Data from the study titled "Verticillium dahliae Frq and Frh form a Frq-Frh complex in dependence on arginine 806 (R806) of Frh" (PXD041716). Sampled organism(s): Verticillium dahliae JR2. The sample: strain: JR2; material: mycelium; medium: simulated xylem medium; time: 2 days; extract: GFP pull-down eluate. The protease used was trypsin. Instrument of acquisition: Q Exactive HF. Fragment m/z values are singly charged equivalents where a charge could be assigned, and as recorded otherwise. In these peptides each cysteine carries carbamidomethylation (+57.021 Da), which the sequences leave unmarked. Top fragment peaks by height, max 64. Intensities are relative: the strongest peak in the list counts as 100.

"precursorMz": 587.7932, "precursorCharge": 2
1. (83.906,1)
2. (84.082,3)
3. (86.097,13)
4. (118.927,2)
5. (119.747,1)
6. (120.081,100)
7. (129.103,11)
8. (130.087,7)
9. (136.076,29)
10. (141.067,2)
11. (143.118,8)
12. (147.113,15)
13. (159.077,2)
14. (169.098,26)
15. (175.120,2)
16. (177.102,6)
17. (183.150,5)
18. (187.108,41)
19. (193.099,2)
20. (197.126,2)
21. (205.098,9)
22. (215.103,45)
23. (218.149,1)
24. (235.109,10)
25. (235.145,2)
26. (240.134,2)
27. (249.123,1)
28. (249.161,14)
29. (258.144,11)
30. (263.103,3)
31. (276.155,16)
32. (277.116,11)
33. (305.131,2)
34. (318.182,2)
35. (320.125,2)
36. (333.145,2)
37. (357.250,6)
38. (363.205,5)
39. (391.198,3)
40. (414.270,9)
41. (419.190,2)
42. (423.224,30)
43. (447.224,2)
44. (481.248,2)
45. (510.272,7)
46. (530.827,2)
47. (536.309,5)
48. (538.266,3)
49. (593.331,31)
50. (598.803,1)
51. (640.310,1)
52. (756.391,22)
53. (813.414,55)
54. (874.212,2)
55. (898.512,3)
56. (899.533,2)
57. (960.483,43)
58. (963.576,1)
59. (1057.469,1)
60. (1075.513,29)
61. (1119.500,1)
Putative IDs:
  VDFGYGLFEK (99%)
Modifications: none | Elemental formula: C57H79N11O16 | Mass error: +1.0 ppm | Share of listed intensity explained: 81% | Backbone bonds with an ion: 9 of 9 | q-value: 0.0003 | Protein's organism: Verticillium dahliae | Stretches of unproven order: none
Explained peaks: y1 +K (147.113), y2 +E (276.155), y3 +F (423.224), y4 +L (536.309), y5 +G (593.331), y6 +Y (756.391), y7 +G (813.414), y8 +F (960.483), y9 +D (1075.513), y9++ (538.266), b2 +VD (215.103), b4 +FG (419.190), y1-H2O (129.103), y1-NH3 (130.087), y2-H2O (258.144), a2 (187.108), a4 (391.198), internal-FG-CO (177.102), internal-FG (205.098), internal-DF-CO (235.109), internal-DF (263.103), internal-GLF (318.182), internal-DFG (320.125), internal-GLFE (447.224), internal-YGLF (481.248), immonium K-NH3 (84.082), immonium L/I (86.097), immonium F (120.081), immonium Y (136.076)